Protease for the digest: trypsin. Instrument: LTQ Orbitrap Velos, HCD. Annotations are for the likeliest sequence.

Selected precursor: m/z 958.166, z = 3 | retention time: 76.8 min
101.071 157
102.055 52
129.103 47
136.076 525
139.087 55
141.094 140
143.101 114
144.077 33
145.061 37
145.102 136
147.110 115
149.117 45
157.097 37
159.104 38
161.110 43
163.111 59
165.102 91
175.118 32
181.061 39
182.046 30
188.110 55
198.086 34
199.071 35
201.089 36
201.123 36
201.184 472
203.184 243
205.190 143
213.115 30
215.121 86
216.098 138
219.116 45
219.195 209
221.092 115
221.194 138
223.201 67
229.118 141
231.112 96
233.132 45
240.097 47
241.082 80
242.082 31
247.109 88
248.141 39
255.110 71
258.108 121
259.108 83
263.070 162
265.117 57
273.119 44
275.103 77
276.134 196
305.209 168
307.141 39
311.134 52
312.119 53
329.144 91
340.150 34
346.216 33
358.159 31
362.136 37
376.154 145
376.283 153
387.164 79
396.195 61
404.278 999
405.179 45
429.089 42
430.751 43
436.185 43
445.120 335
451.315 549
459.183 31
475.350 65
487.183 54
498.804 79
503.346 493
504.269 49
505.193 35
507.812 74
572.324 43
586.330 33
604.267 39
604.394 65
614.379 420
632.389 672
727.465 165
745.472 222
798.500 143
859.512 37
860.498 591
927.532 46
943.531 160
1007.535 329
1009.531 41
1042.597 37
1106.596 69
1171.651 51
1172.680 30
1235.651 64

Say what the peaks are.
451.315 is y1, 614.379 is y2, 727.465 is y3, 798.500 is y4, 927.532 is y5, 404.278 is b1, 503.346 is b2, 632.389 is b3, 745.472 is b4, 860.498 is b5, 1007.535 is b6, 1106.596 is b7, 1235.651 is b8, 943.531 is b6-CH4SO, 1042.597 is b7-CH4SO, 1171.651 is b8-CH4SO, 376.283 is a1, 475.350 is a2, 604.394 is a3, 145.061 is int. GS, 198.086 is int. SQ-H2O, 201.089 is int. EA, 201.123 is int. VE-CO, 216.098 is int. SQ, 219.116 is int. M[Oxidation]V-CO, 221.092 is int. YG, 229.118 is int. VE, 240.097 is int. QE-H2O, 247.109 is int. M[Oxidation]V, 248.141 is int. QF-CO, 255.110 is int. GSQ-H2O, 258.108 is int. QE, 263.070 is int. DM[Oxidation], 273.119 is int. GSQ, 276.134 is int. QF, 311.134 is int. QEA-H2O, 329.144 is int. QEA, 340.150 is int. ELD-H2O, 358.159 is int. ELD, 362.136 is int. DM[Oxidation]V, 376.154 is int. LDM[Oxidation], 387.164 is int. FQE-H2O, 405.179 is int. FQE, 436.185 is int. YGSQ, 505.193 is int. ELDM[Oxidation], 101.071 is imm Q, 102.055 is imm E, 136.076 is imm Y, 305.209 is tag ion

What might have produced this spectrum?
[iTRAQ8plex]-VVELDM[Oxidation]VEYGSQFQEALYK[iTRAQ8plex]
Confidence: 0.99

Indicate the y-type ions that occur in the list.
y1, y2, y3, y4 and y5.

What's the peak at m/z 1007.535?
At m/z 1007.535: b6, corresponding to the first 6 residues (VVELDM), charge 1+.